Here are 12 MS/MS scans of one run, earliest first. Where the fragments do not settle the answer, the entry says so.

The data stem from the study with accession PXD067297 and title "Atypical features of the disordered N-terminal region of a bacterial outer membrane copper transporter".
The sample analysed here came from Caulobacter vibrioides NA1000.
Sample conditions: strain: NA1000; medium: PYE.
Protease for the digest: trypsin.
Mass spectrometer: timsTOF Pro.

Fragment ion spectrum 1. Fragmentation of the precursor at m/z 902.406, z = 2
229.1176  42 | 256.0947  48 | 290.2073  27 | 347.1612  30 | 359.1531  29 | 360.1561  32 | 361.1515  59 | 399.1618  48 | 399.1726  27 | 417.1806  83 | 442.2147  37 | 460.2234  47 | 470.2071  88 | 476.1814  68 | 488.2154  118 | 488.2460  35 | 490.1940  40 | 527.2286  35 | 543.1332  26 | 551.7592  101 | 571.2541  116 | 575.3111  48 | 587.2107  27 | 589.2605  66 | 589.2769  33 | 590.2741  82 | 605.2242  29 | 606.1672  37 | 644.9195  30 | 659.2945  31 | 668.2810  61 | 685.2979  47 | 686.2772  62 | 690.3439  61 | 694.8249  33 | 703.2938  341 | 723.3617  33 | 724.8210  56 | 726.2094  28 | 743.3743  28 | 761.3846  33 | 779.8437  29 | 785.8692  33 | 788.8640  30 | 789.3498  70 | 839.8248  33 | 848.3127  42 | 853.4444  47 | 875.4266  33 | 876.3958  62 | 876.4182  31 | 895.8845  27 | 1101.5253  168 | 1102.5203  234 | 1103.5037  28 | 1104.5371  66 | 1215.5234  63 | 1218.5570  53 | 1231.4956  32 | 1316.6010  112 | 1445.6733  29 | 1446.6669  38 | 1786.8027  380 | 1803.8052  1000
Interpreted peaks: 1803.81 is precursor, 1101.53 is y10, 488.22 is b5, 571.25 is b6-H2O, 1316.60 is y12, 470.21 is b5-H2O, 417.18 is b4, 589.26 is b6, 686.28 is b7-NH3, 690.34 is y6, 361.15 is int MGAT, 575.31 is y5, 460.22 is a5, 685.30 is b7-H2O, 229.12 is b2, 761.38 is y7, 875.43 is y8, 360.16 is b3, 779.84 is y15-NH3^2, 743.37 is y7-H2O, 399.17 is b4-H2O
Leading candidate: EVMGATNPENADEGTIR, probability 90%
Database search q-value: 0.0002
From protein: Nucleoside diphosphate kinase (ndk, B8GW43)
Residues the ladder does not order: E1-V2, P8-E9, E13-R17

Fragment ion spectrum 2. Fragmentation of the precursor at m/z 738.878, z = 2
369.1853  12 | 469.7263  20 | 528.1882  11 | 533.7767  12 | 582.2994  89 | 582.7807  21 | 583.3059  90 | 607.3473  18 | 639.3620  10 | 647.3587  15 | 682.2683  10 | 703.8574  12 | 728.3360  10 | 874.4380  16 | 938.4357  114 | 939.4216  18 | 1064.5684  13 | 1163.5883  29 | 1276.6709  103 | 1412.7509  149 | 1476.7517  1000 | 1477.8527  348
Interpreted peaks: 1476.75 is precursor, 938.44 is y8, 1276.67 is y11, 582.30 is y10^2, 1163.59 is y10, 469.73 is y8^2, 874.44 is y8-CH4SO, 533.78 is y9^2
Leading candidate: AELPKPGEM(+15.99)SFVR, probability 90%
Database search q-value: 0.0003
From protein: UTP--glucose-1-phosphate uridylyltransferase (CCNA_03752, A0A0H3CCD6)
Residues the ladder does not order: A1-E2, P6-R13

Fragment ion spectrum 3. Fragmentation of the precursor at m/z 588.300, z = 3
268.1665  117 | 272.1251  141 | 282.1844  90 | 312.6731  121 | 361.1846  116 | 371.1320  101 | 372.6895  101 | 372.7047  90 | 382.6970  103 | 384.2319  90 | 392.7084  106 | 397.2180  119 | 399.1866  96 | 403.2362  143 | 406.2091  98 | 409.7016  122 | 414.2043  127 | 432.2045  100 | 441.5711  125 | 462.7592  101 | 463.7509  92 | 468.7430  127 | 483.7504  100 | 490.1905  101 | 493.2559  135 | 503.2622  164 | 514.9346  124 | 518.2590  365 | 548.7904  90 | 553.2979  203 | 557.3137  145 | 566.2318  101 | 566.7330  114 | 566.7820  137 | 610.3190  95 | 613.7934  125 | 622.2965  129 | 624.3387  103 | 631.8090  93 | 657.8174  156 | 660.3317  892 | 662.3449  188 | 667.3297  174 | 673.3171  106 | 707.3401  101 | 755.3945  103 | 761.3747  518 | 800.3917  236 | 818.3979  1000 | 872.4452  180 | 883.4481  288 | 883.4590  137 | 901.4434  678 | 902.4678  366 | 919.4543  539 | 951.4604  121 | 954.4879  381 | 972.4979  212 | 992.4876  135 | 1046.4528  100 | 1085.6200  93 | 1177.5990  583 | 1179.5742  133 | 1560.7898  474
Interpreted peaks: 818.40 is y8, 660.33 is y6, 901.44 is y9-H2O, 919.45 is y9, 761.37 is y7, 1560.79 is y16, 518.26 is y4, 800.39 is y8-H2O, 403.24 is y3, 409.70 is y8^2, 755.39 is b8-H2O, 631.81 is y13-NH3^2
Leading candidate: TTPIATSTATGTAADDIR, probability 90%
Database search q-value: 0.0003
From protein: Autotransporter protein (CCNA_00290, A0A0H3C5K7)
Residues the ladder does not order: P3-A9, D16-R18

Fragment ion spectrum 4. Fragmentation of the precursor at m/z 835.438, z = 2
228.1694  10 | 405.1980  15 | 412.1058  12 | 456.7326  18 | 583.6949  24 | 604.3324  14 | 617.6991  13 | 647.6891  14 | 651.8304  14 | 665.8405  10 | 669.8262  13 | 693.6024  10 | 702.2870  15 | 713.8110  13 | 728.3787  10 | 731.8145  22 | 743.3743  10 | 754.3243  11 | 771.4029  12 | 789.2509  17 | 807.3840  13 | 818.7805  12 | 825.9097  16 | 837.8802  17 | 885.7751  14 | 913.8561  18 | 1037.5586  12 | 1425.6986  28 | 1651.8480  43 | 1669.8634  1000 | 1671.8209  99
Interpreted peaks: 1669.86 is precursor, 405.20 is y3, 807.38 is b9-H2O, 1037.56 is b11, 771.40 is y15^2, 728.38 is y6-H2O
Leading candidate: KPVGGGAEEVLLDEEK, probability 60%

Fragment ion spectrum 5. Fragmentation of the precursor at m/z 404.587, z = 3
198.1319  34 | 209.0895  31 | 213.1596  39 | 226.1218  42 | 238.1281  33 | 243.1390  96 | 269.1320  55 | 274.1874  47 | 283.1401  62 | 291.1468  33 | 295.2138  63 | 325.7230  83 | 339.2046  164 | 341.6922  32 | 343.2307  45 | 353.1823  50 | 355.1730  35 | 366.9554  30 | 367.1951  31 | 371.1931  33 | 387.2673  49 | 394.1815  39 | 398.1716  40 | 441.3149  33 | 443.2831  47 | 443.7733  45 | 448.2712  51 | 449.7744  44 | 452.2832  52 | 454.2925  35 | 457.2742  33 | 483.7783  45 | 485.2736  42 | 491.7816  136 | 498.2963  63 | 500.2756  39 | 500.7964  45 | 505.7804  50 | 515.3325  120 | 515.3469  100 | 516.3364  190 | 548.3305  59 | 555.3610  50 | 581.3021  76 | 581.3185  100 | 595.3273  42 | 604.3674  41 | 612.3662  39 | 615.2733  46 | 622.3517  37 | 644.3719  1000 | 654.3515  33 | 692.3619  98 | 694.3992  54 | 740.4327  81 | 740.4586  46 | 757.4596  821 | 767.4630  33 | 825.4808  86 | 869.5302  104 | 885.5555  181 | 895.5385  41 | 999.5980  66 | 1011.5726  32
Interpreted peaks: 644.37 is y5, 757.46 is y6, 885.56 is y7, 491.78 is y8-NH3^2, 515.33 is y4, 825.48 is b7, 740.43 is y6-NH3, 999.60 is y8, 498.30 is y4-NH3, 548.33 is y9-NH3^2, 353.18 is int IEQ-H2O, 387.27 is y3, 274.19 is y2, 443.28 is y7^2, 485.27 is int NKIE, 213.16 is b2, 371.19 is int IEQ
Leading candidate: VLNKIEQIVR, probability 99%
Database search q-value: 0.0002
From protein: Proline--tRNA ligase (proS, B8GWT1)
Residues the ladder does not order: V1-L2, V9-R10

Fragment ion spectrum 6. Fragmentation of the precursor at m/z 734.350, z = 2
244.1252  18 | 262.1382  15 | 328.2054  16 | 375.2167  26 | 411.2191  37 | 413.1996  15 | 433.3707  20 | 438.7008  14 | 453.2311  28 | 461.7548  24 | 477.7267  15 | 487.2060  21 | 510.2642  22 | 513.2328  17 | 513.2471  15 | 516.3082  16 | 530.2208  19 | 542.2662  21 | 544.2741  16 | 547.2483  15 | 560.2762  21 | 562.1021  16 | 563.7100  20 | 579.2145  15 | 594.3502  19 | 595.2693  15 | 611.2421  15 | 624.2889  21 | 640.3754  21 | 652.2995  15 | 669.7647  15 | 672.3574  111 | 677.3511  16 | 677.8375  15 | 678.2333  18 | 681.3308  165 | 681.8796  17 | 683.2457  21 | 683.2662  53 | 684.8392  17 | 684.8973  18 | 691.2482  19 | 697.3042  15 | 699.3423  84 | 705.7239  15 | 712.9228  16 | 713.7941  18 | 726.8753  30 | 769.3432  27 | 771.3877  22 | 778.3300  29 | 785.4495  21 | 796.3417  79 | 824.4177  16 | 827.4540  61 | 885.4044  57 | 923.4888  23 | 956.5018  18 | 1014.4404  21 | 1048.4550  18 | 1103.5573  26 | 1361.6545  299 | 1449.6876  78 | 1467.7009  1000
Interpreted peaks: 1467.70 is precursor, 672.36 is y6, 796.34 is b7, 683.27 is b6, 778.33 is b7-H2O, 453.23 is y8-NH3^2, 375.22 is y3, 461.75 is y8^2, 510.26 is y9-H2O^2, 785.45 is y7, 244.13 is y2-H2O, 547.25 is b10^2, 262.14 is y2, 652.30 is b12-H2O^2
Leading candidate: DSIDDHLPEAIDK, probability 90%
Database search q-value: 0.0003
From protein: Transcriptional regulator TipR (tipR, A0A0H3C6G9)
Residues the ladder does not order: D1-D5, P8-A10, D12-K13

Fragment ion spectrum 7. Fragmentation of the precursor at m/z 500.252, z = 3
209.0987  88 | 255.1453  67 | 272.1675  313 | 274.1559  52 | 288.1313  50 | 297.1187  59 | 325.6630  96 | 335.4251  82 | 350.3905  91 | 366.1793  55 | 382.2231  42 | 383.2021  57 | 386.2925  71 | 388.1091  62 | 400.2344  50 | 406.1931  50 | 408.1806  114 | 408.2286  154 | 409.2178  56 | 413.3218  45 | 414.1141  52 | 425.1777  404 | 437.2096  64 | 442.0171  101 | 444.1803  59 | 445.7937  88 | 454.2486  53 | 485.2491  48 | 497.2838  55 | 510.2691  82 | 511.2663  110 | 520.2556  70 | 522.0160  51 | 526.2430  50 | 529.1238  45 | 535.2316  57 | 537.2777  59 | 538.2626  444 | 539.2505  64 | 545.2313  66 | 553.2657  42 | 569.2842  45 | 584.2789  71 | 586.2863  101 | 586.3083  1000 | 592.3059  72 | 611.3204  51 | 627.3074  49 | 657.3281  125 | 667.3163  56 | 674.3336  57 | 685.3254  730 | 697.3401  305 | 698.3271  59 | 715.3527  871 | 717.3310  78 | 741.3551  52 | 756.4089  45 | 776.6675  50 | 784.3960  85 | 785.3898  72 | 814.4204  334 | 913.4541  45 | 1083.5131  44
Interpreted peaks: 586.31 is y4, 715.35 is y5, 685.33 is b6, 538.26 is b5, 425.18 is b4, 814.42 is y6, 272.17 is y2, 697.34 is y5-H2O, 784.40 is b7, 510.27 is a5, 520.26 is b5-H2O, 255.15 is y2-NH3, 698.33 is y5-NH3, 383.20 is y3-NH3, 667.32 is b6-H2O, 366.18 is int HDI, 400.23 is y3, 569.28 is y4-NH3, 756.41 is a7, 913.45 is b8
Leading candidate: TAHDIFVEWQPR, probability 99%
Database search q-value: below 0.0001
From protein: N-acetylmuramate/N-acetylglucosamine kinase (amgK, Q9A2M2)
Residues the ladder does not order: T1-D4, P11-R12

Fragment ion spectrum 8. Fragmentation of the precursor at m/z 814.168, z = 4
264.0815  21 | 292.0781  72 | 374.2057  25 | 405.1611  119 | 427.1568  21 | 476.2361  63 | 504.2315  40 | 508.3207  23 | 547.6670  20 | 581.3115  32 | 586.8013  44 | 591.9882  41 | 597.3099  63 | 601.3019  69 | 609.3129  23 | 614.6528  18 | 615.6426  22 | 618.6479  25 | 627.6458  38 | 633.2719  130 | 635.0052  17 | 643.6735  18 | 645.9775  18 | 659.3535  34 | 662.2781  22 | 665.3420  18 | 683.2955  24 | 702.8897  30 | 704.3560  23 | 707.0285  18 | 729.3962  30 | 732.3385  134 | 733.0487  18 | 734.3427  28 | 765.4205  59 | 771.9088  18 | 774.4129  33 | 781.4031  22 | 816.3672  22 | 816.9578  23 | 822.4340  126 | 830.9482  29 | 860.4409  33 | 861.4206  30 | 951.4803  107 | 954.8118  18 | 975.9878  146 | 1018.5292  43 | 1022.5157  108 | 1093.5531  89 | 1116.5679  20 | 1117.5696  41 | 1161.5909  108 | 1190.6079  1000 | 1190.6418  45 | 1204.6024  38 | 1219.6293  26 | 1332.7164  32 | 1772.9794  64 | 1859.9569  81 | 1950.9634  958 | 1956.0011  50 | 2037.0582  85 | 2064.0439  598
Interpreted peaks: 1190.61 is y11, 1950.96 is b18, 2064.04 is b19, 975.99 is b18^2, 732.34 is b6, 633.27 is b5, 822.43 is y7, 405.16 is b3, 1022.52 is y9, 951.48 is y8, 1093.55 is y10, 292.08 is b2, 476.24 is y8^2, 765.42 is y6, 586.80 is y11-H2O^2, 504.23 is b4, 860.44 is b7, 374.21 is y6-H2O^2, 508.32 is y4, 781.40 is b14^2, 264.08 is a2, 1116.57 is b21^2
Leading candidate: MC(+57.02)LVEVKPGPPKPQASC(+57.02)ALPAAEGQEIFTK, probability 99%
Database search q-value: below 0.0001
From protein: NADH-quinone oxidoreductase (nuoG, A0A0H3C8S6)
Residues the ladder does not order: M1-C2, P8-Q14, A15-A18, Q25-E26, I27-K30

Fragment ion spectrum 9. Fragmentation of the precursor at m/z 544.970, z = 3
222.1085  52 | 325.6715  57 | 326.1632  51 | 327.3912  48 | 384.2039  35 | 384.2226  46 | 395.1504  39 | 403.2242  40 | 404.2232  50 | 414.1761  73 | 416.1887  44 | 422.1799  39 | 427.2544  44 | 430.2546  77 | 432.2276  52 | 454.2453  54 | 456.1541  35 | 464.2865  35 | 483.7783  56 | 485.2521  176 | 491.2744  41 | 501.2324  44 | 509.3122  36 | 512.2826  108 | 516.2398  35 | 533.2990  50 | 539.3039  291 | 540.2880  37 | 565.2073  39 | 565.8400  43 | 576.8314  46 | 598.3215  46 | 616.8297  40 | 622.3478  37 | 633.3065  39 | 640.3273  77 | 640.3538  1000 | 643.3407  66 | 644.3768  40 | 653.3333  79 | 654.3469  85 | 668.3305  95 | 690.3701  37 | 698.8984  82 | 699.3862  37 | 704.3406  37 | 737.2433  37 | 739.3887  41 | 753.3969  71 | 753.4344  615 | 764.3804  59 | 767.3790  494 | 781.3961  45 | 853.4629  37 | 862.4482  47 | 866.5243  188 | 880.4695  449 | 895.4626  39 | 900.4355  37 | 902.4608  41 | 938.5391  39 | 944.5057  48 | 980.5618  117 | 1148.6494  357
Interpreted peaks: 640.35 is y5, 753.43 is y6, 767.38 is b7, 880.47 is b8, 1148.65 is y10, 539.30 is y4, 866.52 is y7, 485.25 is b4, 980.56 is y8, 698.90 is y12^2, 653.33 is b6, 432.23 is b8-NH3^2, 862.45 is b8-H2O, 739.39 is a7, 616.83 is y11-NH3^2, 622.35 is y5-H2O, 690.37 is y12-NH3^2, 509.31 is int PANLL, 384.20 is b3
Leading candidate: VHFTPANLLTNLHR, probability 99%
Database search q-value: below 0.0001
From protein: N-succinylarginine dihydrolase 2 (astB2, Q9A7W1)
Residues the ladder does not order: V1-H2, P5-A6, N11-R14

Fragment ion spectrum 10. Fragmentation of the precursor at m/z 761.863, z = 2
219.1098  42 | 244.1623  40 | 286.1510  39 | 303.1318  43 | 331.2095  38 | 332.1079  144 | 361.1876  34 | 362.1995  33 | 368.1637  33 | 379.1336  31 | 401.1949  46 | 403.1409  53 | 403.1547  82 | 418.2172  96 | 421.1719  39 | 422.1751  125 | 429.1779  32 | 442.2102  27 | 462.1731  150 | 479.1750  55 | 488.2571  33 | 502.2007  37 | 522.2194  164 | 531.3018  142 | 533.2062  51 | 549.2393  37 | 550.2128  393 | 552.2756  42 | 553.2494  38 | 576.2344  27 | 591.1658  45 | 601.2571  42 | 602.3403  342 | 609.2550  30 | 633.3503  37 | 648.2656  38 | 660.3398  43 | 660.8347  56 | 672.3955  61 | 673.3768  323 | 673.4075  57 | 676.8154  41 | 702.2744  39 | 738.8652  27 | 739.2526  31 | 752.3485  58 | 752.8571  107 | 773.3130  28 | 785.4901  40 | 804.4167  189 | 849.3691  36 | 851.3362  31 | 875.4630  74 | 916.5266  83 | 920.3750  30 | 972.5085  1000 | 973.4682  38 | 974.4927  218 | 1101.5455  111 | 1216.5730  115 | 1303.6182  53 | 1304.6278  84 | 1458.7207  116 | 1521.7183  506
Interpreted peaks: 972.51 is y9, 1521.72 is precursor, 550.21 is b5, 602.34 is y5, 673.38 is y6, 804.42 is y7, 522.22 is a5, 332.11 is int SDE, 531.30 is y4, 1216.57 is y11, 1101.55 is y10, 752.86 is precursor-NH3^2, 418.22 is y3, 1304.63 is y12 isotope, 403.15 is b4-H2O, 875.46 is y8, 752.35 is precursor-H2O^2, 479.18 is int FSDE, 1303.62 is y12, 401.19 is y3-NH3, 219.11 is b2, 421.17 is b4, 429.18 is int EPAM, 920.38 is b9, 442.21 is int PAMAA
Leading candidate: AFSDEPAMAAIGWR isolated at M+1, probability 90%
Residues the ladder does not order: A1-F2, G12-R14

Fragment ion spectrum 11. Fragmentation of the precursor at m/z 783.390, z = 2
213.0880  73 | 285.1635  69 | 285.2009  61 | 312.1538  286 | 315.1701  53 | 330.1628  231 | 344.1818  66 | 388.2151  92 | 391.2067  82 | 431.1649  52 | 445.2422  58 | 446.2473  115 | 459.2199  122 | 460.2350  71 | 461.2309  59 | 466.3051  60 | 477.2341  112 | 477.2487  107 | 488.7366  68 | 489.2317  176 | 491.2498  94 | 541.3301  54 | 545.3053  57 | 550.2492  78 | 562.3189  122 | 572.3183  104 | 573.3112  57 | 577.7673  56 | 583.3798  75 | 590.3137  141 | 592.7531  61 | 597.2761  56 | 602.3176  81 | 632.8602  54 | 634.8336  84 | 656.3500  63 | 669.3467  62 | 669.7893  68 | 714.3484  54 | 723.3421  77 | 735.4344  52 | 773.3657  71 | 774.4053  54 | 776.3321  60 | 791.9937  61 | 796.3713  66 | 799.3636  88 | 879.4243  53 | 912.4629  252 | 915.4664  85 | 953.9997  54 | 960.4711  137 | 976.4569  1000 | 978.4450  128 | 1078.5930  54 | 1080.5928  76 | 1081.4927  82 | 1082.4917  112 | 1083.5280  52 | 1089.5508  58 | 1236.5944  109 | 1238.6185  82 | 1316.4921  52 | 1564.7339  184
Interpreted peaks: 976.46 is y8, 312.15 is b3-H2O, 912.46 is y8-CH4SO, 330.16 is b3, 590.31 is b5, 459.22 is b4-H2O, 562.32 is a5, 477.23 is b4, 1236.59 is y10, 572.32 is b5-H2O, 213.09 is b2-H2O, 488.74 is y8^2, 1089.55 is y9
Leading candidate: ETVFLPDTPFPM(+15.99)R, probability 90%
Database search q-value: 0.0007
From protein: Isoleucine--tRNA ligase (ileS, Q9AAA5)
Residues the ladder does not order: E1-V3, P6-R13

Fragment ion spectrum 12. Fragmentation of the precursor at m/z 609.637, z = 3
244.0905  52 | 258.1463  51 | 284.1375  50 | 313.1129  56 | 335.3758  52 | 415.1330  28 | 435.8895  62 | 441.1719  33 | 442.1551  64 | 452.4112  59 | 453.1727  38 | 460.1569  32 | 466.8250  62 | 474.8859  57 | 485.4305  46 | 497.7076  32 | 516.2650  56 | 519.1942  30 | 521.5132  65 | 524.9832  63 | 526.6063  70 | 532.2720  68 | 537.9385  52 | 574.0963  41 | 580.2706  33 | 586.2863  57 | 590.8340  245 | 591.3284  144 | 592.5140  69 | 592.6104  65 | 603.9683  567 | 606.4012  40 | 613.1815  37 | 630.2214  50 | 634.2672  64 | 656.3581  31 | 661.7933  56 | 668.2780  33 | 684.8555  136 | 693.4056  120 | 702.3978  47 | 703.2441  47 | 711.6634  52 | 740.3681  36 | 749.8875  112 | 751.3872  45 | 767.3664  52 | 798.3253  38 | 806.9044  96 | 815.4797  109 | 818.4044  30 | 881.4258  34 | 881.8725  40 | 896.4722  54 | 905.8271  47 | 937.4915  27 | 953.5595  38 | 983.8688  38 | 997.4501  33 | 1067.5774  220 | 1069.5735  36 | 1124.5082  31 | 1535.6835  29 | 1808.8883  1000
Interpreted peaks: 603.97 is precursor-NH3^3, 590.83 is y10^2, 1067.58 is y9, 684.86 is y12^2, 815.48 is y7, 442.16 is b4-NH3, 313.11 is b3-NH3, 661.79 is b12-NH3^2, 537.94 is y14^3, 767.37 is b14-H2O^2, 258.15 is y2-H2O, 630.22 is b6-NH3, 702.40 is y6, 740.37 is y13-H2O^2, 441.17 is b4-H2O, 497.71 is b9-H2O^2, 656.36 is y11^2
Leading candidate: QSNEGMIDHIVDLVEK, probability 90%
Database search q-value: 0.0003
From protein: 4-hydroxy-3-methylbut-2-en-1-yl diphosphate synthase (flavodoxin) (ispG, Q9A9W0)
Residues the ladder does not order: Q1-S2, N3-E4, D8-H9, V11-K16